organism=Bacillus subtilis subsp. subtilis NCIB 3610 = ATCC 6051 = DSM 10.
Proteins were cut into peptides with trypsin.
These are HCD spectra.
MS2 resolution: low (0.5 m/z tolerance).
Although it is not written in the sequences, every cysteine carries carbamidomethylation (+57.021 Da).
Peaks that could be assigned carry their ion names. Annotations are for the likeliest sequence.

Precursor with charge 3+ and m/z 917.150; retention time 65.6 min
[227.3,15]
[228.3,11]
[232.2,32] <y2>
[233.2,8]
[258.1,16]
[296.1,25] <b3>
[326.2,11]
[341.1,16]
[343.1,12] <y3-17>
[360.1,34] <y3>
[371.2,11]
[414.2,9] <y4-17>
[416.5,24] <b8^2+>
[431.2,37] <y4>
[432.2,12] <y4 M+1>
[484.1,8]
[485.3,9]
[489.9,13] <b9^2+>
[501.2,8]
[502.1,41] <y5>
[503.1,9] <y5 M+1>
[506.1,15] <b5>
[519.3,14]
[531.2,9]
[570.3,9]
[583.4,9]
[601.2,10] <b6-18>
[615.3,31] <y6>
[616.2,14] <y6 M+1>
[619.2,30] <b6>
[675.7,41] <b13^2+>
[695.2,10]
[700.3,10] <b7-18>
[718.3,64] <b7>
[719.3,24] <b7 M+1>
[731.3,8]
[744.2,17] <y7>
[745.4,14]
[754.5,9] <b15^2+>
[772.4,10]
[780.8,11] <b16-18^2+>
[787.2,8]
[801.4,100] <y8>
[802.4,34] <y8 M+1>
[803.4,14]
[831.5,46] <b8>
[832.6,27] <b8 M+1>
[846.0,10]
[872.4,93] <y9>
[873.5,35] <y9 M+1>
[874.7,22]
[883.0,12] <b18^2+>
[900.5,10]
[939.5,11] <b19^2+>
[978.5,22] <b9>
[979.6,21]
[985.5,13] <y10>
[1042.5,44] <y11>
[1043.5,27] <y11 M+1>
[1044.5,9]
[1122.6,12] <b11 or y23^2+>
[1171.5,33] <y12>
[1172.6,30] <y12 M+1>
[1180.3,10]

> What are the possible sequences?
- HGTPLLVLFGSNLGTAEGIAGELAAQGR (90%)